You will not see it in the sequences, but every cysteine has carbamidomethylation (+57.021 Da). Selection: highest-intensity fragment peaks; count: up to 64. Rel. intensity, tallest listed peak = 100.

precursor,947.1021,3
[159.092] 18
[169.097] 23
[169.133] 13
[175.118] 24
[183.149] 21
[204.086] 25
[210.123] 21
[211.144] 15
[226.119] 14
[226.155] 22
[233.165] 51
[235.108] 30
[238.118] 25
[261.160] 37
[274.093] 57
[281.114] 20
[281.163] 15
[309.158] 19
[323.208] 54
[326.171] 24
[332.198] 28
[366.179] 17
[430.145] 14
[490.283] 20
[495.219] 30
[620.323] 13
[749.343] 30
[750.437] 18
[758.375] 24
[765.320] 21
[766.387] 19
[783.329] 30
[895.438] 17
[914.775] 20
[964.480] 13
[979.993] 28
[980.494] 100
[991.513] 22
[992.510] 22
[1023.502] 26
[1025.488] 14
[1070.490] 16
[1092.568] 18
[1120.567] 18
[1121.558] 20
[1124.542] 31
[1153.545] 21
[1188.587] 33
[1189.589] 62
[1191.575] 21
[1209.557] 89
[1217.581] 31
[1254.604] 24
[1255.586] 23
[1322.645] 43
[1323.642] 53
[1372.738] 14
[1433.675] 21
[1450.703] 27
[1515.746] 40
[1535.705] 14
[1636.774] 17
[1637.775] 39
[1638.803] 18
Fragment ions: y1 +R (175.118), y3^2 +LM (210.123), y4 +A (490.283), y6 +FE (766.387), y7 +E (895.438), y8 +Q (1023.502), y10 +GE (1209.557), y11 +I (1322.645), y12 +Q (1450.703), y13 +W (1636.774), y16^2 +PPK (979.993), y21^2 (1188.587), y12-17 (1433.675), b3-98 (238.118), b4-98 (309.158), b5-98 (366.179), b6-98 (495.219), b10-98 (783.329), internal-PAG (226.119), internal-PPK (323.208), imm W (159.092), y11+i (1323.642)
Possible peptides:
#1 GT[+79.9663]PAGEGSGSPPKWQIGEQEFEALMR (prob. 50%)
#2 GTPAGEGSGS[+79.9663]PPKWQIGEQEFEALMR (prob. 40%)
#3 GTPAGEGS[+79.9663]GSPPKWQIGEQEFEALMR (prob. 10%)
Protein: Alpha-adducin (Add1, Q9QYC0) | Species: Mus musculus | Precursor neutral mass: 2838.284 Da

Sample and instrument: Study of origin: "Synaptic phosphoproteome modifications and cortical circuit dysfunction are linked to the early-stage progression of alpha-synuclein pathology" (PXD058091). In terms of species, the sample is from Mus musculus. The sample: strain: C57; material: sensorimotor cortex homogenate; treatment: monomeric alpha-synuclein (control); time: 3 months post-injection; extract: phosphopeptide enrichment (PolyMAC). Proteins were digested with trypsin. Instrument: Orbitrap Fusion Lumos (fragmentation by HCD).